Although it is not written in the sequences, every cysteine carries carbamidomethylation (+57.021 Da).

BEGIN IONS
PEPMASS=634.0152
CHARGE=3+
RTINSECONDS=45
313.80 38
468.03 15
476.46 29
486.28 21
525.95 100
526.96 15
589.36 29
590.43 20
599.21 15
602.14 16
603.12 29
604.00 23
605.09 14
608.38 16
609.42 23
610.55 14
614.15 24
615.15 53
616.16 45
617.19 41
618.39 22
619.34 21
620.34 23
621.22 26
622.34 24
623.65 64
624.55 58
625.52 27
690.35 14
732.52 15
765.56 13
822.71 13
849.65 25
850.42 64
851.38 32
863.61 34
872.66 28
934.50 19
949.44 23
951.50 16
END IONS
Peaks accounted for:
ion	m/z
y9++	525.95
b8	850.42
y5++	313.80
b16++	863.61
b8 M+1	851.38
y8++	476.46
y16++	872.66
b9	949.44
y5-NH3	609.42
y5-H2O	608.38
y8	951.50
b14++	765.56
Top hit: RVGGSTYQ(+0.98)VPVEVRPVR
Estimated confidence: 95%
Mods: deamidation on Q8
Formula: C83H138N26O25
Monoisotopic mass: 1899.0326 Da
Intensity explained: 36%
Backbone bonds with an ion: 6 of 16

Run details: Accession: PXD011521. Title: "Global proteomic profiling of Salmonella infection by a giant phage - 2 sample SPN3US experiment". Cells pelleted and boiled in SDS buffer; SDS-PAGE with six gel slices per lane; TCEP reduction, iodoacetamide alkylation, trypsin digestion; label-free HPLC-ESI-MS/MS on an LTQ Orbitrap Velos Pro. Digestion enzyme: trypsin. Acquisition instrument: LTQ Orbitrap Velos. Fragment masses are of low resolution, good to about 0.5 m/z.